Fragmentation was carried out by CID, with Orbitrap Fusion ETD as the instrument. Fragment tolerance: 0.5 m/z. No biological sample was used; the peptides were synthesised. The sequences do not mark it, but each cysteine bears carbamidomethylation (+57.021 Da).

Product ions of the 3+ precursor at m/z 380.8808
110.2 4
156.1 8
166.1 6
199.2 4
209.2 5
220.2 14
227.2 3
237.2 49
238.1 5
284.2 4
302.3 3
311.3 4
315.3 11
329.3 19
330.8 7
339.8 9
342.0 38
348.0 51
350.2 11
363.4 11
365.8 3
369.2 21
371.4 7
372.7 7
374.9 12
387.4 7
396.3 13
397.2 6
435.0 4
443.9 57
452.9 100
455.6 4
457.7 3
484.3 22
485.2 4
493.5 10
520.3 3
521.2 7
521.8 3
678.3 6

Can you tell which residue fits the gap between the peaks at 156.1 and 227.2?
A gap of 71.1 fits alanine (A), residue mass 71.0.

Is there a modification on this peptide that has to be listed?
Modifications to report: none.

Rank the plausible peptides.
#1 VHLIGHSLGAH (confidence 99%)

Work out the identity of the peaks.
156.1  y1
199.2  y4^2
220.2  b6^3 or b2-NH3
227.2  y2
237.2  b2
284.2  y3
311.3  y6^2
329.3  b6^2
339.8  y7^2
348.0  y10^3
350.2  b3
372.7  b7^2
374.9  parent-H2O^3
396.3  y8^2
443.9  y9-H2O^2
452.9  y9^2
457.7  b9^2
484.3  y5
485.2  y5+i
493.5  b10^2
520.3  b5
521.2  y10^2
678.3  y7

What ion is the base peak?
Assignment for m/z 452.9: y9^2, i.e. the last 9 residues (LIGHSLGAH), charge 2+.

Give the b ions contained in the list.
b2, b3, b5, b6, b7, b9 and b10.

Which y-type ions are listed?
y1, y2, y3, y4, y5, y6, y7, y8, y9 and y10.